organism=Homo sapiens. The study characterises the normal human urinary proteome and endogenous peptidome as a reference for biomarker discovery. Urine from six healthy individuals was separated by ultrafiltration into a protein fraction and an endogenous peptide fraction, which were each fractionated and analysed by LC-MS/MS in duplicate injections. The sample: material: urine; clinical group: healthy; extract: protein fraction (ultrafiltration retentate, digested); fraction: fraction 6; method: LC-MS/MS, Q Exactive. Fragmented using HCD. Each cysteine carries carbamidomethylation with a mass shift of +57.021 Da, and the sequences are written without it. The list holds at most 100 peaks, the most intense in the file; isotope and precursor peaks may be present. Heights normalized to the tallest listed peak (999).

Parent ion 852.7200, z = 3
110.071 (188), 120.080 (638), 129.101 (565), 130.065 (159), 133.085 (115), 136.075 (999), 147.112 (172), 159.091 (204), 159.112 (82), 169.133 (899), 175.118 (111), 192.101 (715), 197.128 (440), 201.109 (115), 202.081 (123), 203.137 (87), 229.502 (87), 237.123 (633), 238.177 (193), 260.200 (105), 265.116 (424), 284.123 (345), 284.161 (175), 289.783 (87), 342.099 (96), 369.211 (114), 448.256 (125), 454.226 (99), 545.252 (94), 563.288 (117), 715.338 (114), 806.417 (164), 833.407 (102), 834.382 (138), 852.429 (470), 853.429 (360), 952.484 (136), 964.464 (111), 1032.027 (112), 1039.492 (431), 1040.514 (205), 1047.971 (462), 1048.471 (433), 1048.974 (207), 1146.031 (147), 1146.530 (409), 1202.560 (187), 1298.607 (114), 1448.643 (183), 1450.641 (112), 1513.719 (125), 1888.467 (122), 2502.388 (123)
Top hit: YTPVSSTNEKDMYSFLEDMGLK via the M+1 peak
ID confidence: 75%
Alternatives: YTPVSSTN(deam)EKDMYSFLEDMGLK (confidence 10%)
The 1 Da shift has two readings: isotope or deamidation.
Source protein: Alpha-2-macroglobulin (A2M, P01023) | Neutral mass: 2555.138 Da (M+1 peak)
Fragment annotation (first sequence):
120.080,imm F
129.101,y(1)-H2O+
136.075,imm Y
147.112,y(1)+
159.112,y(3)++
237.123,a(2)+
260.200,y(2)+
265.116,b(2)+
284.161,internal PVS
448.256,y(4)+
563.288,y(5)+
952.484,y(8)+
1039.492,y(9)+
1047.971,y(18)++
1048.471,y(18)++ isotope
1048.974,y(18)++ 2nd isotope
1146.031,y(20)++
1146.530,y(20)++ isotope
1202.560,y(10)+
1448.643,y(12)+